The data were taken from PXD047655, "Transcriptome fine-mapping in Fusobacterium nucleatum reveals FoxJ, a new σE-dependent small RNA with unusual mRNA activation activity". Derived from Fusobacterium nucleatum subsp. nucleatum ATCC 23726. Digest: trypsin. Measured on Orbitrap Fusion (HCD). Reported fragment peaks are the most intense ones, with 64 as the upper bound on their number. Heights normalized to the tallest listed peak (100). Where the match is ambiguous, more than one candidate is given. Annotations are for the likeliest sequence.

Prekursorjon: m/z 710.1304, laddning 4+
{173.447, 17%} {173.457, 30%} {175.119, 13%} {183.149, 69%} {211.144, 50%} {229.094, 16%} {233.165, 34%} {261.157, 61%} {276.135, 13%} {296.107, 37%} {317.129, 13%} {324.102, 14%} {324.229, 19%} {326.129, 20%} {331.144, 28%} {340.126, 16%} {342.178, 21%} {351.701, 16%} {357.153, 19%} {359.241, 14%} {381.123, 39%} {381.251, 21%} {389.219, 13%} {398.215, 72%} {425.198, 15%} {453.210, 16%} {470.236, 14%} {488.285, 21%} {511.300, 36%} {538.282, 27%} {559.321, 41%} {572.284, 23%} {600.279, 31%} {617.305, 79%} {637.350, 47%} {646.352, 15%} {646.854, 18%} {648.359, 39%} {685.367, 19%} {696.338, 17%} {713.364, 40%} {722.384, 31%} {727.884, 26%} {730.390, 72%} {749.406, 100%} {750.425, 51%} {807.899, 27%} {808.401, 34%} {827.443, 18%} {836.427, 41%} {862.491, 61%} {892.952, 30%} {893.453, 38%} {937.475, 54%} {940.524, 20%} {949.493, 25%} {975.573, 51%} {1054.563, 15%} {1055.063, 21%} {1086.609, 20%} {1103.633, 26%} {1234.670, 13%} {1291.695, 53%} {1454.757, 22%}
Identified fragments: y(4) = 398.215; y(5) +L = 511.300; y(6) +H = 648.359; y(7) +T = 749.406; y(8) +I = 862.491; y(9) +L = 975.573; y(10) +Q = 1103.633; y(11) +M = 1234.670; y(12) +G = 1291.695; y(12)++ = 646.352; y(13) +Y = 1454.757; y(13)++ = 727.884; y(14)++ +C[+57.0215] = 807.899; y(16)++ +GL = 892.952; y(17)++ +L = 949.493; y(19)++ +PI = 1054.563; b(2) +LF = 261.157; b(3) +Q = 389.219; b(5) +NN = 617.305; b(6) +I = 730.390; b(7) +P = 827.443; b(8) +I = 940.524; y(10)-NH3 = 1086.609; y(12)-H2O++ = 637.350; b(5)-NH3 = 600.279; b(6)-NH3 = 713.364; a(2) = 233.165; int IP-CO = 183.149; int IP = 211.144; int NN = 229.094; int FQ = 276.135; int C[+57.0215]Y-CO = 296.107; int GMQ = 317.129; int C[+57.0215]Y = 324.102; int IPI = 324.229; int GLC[+57.0215] = 331.144; int NNI = 342.178; int QNN = 357.153; int C[+57.0215]YG = 381.123; int PILG = 381.251; int QNNI = 470.236; y(12)++ isotope = 646.854; y(14)++ isotope = 808.401; y(16)++ isotope = 893.453; y(19)++ isotope = 1055.063
Assignment: LFQNNIPILGLC[+57.0215]YGMQLITHLHGGK
Conf.: 99%
Monoisotopic mass: 2836.4880 Da | Error: +1.6 ppm | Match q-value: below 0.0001 | Species: Fusobacterium nucleatum | Precursor neutral mass: 2836.492 Da